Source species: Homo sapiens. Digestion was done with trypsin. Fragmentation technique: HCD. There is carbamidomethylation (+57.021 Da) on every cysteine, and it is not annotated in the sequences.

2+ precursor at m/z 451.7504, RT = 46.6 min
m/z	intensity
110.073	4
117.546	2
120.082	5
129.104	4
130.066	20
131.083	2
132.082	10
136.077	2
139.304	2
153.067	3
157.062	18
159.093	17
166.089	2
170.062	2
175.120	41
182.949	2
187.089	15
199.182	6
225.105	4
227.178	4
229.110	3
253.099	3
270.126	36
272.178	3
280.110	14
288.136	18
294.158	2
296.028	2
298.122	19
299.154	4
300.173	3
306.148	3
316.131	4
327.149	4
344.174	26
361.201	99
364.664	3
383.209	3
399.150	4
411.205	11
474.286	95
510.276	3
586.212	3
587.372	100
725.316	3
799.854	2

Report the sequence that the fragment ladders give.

The precursor is at m/z 451.7504, its charge is 2+, and its neutral mass is 901.486 Da.

y ladder (C-terminus first), start = water + proton (19.018):
y1 175.120: +156.102 = R
y2 361.201: +186.081 = W
y3 474.286: +113.085 = L/I
y4 587.372: +113.086 = L/I
Difference between MH+ and the last y ion: 315.12 = a gap (could be E + W, in either order)

Together the steps give (315.12 Da)LLWR, with each open stretch written as its mass. Leu and Ile weigh the same, so both are written L.

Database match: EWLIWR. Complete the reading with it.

The gap of 315.12 is EW, calculated 315.122.
Total: 901.481 Da calculated, 901.486 Da from the precursor.

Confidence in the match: highly likely, 95%
What each peak is: 159.093 -> immonium W; 175.120 -> y_1; 199.182 -> int(LI-CO); 227.178 -> int(LI); 272.178 -> int(WL-CO); 288.136 -> a_2; 298.122 -> b_2-H2O; 300.173 -> int(WL); 316.131 -> b_2; 344.174 -> y_2-NH3; 361.201 -> y_2; 411.205 -> b_3-H2O; 474.286 -> y_3; 587.372 -> y_4